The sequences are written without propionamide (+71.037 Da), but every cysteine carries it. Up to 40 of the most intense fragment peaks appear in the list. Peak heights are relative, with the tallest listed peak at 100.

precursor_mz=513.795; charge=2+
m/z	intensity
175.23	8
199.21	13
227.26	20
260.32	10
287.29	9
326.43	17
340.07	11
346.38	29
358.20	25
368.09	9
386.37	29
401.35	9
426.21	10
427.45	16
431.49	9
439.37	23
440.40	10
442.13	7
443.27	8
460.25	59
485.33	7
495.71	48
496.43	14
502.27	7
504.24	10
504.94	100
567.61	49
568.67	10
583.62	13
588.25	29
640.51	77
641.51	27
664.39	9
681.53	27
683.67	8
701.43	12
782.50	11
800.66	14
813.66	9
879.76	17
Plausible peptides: {"LIVIQNPTE": "99%"}
Explained intensity: 56%
Cleavages seen: 6 of 8
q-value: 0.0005
Specificity: one end was not made by the enzyme
Order taken from the database: P7-T8
Assigned peaks:
504.94  precursor-H2O++
460.25  y4+
567.61  b5+
346.38  y3+
588.25  y5+
681.53  b6+
439.37  b4+
227.26  b2+
326.43  b3+
879.76  b8+
800.66  y7+
199.21  a2+
701.43  y6+
782.50  y7-H2O+
568.67  b5+ isotope
664.39  b6-NH3+
683.67  y6-H2O+
443.27  y4-NH3+
442.13  y4-H2O+

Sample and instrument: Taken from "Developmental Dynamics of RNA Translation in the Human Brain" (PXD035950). Sample source (organism): Homo sapiens. Conditions of this sample: material: neurons. The protein sample was treated with trypsin for digestion. These are CID spectra acquired on LTQ Orbitrap Velos. Fragment masses are of low resolution, good to about 0.5 m/z.